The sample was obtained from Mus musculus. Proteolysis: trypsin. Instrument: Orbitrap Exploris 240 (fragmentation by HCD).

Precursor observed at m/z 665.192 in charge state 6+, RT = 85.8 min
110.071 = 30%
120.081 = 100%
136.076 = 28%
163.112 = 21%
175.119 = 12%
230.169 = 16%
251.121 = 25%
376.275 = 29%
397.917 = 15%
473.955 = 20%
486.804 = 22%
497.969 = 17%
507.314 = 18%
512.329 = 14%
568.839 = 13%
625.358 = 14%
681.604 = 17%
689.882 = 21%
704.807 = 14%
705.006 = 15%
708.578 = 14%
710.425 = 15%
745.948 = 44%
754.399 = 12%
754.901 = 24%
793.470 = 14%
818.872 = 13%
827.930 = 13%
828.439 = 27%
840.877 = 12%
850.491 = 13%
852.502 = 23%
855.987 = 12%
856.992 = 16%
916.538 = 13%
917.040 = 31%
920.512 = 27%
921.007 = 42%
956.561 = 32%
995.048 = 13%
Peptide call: (+229.16)-HLWK(+229.16)PAVEAYGEFLTMFEENYPETLK(+229.16)R
Reliability: fairly confident
Molecular formula: C178[13C]12H284N39[15N]3O49S; Share of listed intensity explained: 53%; Bonds covered: 12 of 26; From protein: SEC14-like protein 2 (Sec14l2, Q99J08); Location: 162-188; Organism: Mus musculus; Order not fixed by the main ion series: H1-K4, P5-A6, V7-E8, Y10-G11, F13-M16, N20-Y21, P22-K26
Fragment annotation: 175.119 [y1], 486.804 [y6²⁺], 625.358 [y8²⁺], 689.882 [y9²⁺], 754.399 [y10²⁺], 827.930 [y11²⁺], 512.329 [b4²⁺], 397.917 [b6³⁺], 710.425 [b8²⁺], 473.955 [b8³⁺], 745.948 [b9²⁺], 855.987 [b11²⁺], 920.512 [b12²⁺], 110.071 [Imm-H], 120.081 [Imm-F], 136.076 [Imm-Y], 230.169 [intact tag], 921.007 [b12²⁺+i]